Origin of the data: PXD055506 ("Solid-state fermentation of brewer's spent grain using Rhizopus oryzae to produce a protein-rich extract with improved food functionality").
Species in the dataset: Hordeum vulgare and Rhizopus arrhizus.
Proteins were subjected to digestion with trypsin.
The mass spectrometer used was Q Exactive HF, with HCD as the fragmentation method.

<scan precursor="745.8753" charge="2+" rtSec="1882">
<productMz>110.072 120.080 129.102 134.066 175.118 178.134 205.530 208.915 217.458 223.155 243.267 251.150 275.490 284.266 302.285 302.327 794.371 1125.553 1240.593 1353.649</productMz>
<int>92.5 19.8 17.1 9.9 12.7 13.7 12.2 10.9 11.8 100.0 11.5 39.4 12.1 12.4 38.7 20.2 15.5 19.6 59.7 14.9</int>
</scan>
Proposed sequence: HIDFALTSPYGGGR
Estimated confidence: 0.90
Modified residues: none | Chemical formula: C67H99N19O20 | Theoretical neutral mass: 1489.7314 Da | Matched intensity: 69% | Bond coverage: 5 of 13 | Neutral mass: 1489.736 Da | Stretches of unproven order: F4-L6, T7-G13
Annotated peaks: 110.072: H immonium | 120.080: F immonium | 175.118: y1 | 223.155: a2 | 251.150: b2 | 794.371: y8 | 1125.553: y11 | 1240.593: y12 | 1353.649: y13